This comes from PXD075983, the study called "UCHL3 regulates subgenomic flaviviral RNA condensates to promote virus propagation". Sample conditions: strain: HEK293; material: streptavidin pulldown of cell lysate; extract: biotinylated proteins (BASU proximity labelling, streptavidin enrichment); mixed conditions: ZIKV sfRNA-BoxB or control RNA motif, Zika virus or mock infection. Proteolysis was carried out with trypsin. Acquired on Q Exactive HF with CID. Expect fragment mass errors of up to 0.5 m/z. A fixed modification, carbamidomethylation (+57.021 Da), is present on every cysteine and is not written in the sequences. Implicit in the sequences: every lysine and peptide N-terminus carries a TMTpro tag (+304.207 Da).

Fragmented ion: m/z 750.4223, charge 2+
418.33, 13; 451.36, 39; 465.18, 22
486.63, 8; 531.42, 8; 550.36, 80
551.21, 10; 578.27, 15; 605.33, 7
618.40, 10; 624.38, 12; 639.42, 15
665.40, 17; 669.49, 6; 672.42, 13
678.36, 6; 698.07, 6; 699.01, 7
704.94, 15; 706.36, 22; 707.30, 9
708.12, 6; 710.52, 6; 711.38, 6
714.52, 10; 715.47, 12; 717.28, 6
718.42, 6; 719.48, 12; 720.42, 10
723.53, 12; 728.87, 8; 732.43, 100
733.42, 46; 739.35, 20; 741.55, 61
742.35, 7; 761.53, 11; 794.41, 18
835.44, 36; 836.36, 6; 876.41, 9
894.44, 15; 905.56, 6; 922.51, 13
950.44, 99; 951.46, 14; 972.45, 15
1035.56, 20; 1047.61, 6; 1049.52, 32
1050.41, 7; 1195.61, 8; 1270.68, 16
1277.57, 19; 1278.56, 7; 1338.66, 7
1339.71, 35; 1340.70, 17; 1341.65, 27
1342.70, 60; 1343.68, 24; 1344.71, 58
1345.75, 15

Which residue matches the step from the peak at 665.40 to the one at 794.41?
With a residue mass of 129.04, glutamate (E) matches the gap of 129.01.

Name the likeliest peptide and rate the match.
CLQEDVK - 0.99

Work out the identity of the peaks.
451.36 (y1); 550.36 (y2); 665.40 (y3); 794.41 (y4); 922.51 (y5); 1035.56 (y6); 465.18 (b1); 578.27 (b2); 706.36 (b3); 835.44 (b4); 950.44 (b5); 1049.52 (b6); 905.56 (y5-NH3); 678.36 (a3); 741.55 (p-H2O++); 551.21 (y2 iso1); 707.30 (b3 iso1); 836.36 (b4 iso1); 951.46 (b5 iso1); 1050.41 (b6 iso1)

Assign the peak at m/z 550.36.
m/z: 550.36 | Ion: y2 | Description: the last 2 residues (VK), charge 1+

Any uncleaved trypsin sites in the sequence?
None were missed.